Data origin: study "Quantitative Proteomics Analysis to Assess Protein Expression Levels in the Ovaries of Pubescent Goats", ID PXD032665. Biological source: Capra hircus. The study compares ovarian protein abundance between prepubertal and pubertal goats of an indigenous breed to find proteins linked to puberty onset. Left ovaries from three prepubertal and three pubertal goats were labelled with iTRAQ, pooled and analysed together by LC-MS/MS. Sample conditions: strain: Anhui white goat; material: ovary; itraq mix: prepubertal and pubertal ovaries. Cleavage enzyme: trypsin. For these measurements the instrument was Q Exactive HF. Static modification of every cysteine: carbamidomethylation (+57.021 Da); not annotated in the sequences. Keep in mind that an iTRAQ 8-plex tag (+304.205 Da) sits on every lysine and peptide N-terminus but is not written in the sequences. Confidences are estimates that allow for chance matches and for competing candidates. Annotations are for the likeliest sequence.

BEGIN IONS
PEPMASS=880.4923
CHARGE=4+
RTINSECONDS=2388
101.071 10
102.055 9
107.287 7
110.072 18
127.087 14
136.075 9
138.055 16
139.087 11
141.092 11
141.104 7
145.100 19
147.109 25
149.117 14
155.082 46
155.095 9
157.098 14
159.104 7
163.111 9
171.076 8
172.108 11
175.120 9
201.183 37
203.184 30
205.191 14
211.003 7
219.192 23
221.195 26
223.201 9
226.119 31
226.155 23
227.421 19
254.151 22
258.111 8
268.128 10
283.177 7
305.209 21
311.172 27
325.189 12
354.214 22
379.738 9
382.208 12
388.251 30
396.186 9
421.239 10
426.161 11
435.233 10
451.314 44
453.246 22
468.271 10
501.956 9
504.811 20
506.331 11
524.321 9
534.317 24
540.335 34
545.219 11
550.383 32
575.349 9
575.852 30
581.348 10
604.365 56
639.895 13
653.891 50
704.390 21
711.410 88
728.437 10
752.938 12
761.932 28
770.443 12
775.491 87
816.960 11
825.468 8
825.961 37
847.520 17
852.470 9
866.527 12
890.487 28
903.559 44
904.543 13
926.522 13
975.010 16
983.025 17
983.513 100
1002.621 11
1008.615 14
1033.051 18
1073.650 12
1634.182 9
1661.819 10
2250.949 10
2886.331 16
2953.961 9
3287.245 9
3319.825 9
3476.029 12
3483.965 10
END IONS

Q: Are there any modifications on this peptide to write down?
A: No, none to report.

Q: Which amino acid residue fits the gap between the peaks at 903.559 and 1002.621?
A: Gap of 99.062 observed, consistent with residue mass 99.068 for valine (V).

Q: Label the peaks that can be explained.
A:
y1 451.314
y2 550.383
y4 775.491
y4 2+ 388.251
y6 903.559
y7 1002.621
y8 1073.650
b4 1008.615
b4 2+ 504.811
b5 2+ 540.335
b6 2+ 575.852
b7 2+ 604.365
b8 2+ 653.891
b9 2+ 711.410
b10 2+ 761.932
b11 2+ 825.961
b12 2+ 890.487
b14 2+ 983.513
b15 2+ 1033.051
y4-NH3 2+ 379.738
b10-H2O 2+ 752.938
b11-H2O 2+ 816.960
b14-NH3 2+ 975.010
PG-CO internal 127.087
PG internal 155.082
GV internal 157.098
PQ internal 226.119
PGVG internal 311.172
PGVGA internal 382.208
PGVGAA internal 453.246
imm(Q) 101.071
imm(E) 102.055
whole tag 305.209

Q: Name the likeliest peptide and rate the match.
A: KEAAAAGVDTQEADVPGVGAAVGAPQVK
Posterior probability: 99%

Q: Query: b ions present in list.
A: b4, b5, b6, b7, b8, b9, b10, b11, b12, b14 and b15.

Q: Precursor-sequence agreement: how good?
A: Taking 880.4950 as the calculated m/z, the error equals -3.1 ppm.